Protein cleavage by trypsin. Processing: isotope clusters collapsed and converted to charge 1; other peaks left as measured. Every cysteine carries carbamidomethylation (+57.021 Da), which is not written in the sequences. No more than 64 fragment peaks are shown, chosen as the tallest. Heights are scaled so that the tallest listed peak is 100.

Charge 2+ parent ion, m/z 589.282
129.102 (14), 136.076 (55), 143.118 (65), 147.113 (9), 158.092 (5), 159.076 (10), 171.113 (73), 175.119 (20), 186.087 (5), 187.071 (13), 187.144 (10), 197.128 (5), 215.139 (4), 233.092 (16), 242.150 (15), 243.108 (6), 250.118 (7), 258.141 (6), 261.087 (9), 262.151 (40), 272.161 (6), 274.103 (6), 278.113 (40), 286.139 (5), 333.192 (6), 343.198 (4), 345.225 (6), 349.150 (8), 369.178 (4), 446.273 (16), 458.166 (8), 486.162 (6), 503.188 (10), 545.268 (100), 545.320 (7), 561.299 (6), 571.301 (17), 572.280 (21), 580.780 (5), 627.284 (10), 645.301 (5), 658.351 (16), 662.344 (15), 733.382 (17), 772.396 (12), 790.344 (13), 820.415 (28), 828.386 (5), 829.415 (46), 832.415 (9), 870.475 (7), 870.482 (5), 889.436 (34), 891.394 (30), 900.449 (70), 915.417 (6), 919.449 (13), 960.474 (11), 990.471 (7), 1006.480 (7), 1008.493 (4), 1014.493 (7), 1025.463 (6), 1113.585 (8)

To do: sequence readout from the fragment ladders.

Converting the precursor at m/z 589.282 (2+) to neutral mass gives 1176.549 Da.

y ladder as read from the C-terminus, with water plus a proton (19.018) as the base:
y1 175.119: +156.101 = R
y2 262.151: +87.032 = S
y(n) 545.268: +283.117 = a mass that would fit P + W
y(n) 658.351: +113.083 = L/I
y(n) 772.396: +114.045 = N
y(n) 829.415: +57.019 = G
y(n) 900.449: +71.034 = A
y(n) 1014.493: +114.044 = N
Gap from the last y ion to MH+: 163.06 = Y

In the b series, reading runs from the N-terminus and begins at a proton (1.007):
b2 278.113: +277.106 = a mass that would fit N + Y
b3 349.150: +71.037 = A

Sequence with mass gaps: YNAGNL(283.117 Da)SR. Any L could be I.

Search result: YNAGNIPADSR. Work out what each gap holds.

PAD accounts for the 283.117 gap (calc. 283.117).
The peptide's calculated mass is 1176.552 Da.

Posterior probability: 99%
Peak identities:
136.076 Y immonium
158.092 y1-NH3
159.076 int(AD-CO)
175.119 y1
186.087 int(NA)
187.071 int(AD)
243.108 int(NAG)
250.118 a2
261.087 b2-NH3
262.151 y2
274.103 int(ADS)
278.113 b2
349.150 b3
503.188 b5-NH3
545.268 y5
658.351 y6
772.396 y7
829.415 y8
900.449 y9
1014.493 y10